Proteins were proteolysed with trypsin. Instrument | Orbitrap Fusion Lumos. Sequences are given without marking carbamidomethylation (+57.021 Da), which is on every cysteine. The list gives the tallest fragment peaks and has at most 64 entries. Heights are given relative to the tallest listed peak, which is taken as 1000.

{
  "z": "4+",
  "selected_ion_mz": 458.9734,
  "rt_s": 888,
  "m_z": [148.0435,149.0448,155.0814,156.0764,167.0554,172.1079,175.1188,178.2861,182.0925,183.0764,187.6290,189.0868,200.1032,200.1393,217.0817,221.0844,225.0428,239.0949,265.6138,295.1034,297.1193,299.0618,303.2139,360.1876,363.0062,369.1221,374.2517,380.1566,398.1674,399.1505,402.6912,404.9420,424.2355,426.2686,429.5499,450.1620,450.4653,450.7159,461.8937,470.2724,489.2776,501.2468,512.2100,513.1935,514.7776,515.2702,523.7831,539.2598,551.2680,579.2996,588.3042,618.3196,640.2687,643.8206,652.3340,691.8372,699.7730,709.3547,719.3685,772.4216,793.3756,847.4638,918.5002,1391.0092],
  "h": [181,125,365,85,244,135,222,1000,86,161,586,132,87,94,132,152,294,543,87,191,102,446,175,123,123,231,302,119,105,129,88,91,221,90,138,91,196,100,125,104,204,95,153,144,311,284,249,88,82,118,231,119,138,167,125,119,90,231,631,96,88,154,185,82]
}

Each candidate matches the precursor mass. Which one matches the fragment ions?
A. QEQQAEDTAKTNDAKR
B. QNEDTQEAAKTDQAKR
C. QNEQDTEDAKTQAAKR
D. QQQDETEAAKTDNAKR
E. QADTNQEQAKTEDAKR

Candidate E: QADTNQEQAKTEDAKR. Totals of matched b and y ions: 5 for A, 4 for B, 4 for C, 4 for D and 16 for E.

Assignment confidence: 99%
Assigned peaks: y1 at 175.1188 | y2 at 303.2139 | y3 at 374.2517 | y3++ at 187.6290 | y4 at 489.2776 | y5 at 618.3196 | y6 at 719.3685 | y6++ at 360.1876 | y7 at 847.4638 | y7++ at 424.2355 | y8 at 918.5002 | y9++ at 523.7831 | y10++ at 588.3042 | y11++ at 652.3340 | y12++ at 709.3547 | b2 at 200.1032 | y9-H2O++ at 514.7776 | y9-NH3++ at 515.2702 | y10-H2O++ at 579.2996 | y11-NH3++ at 643.8206 | b2-H2O at 182.0925 | b2-NH3 at 183.0764 | b3-H2O at 297.1193 | b4-H2O at 398.1674 | b4-NH3 at 399.1505 | b5-H2O at 512.2100 | b5-NH3 at 513.1935 | b6-H2O at 640.2687 | a2 at 172.1079 | int(DT-CO) at 189.0868 | int(AK) at 200.1393 | int(DT) at 217.0817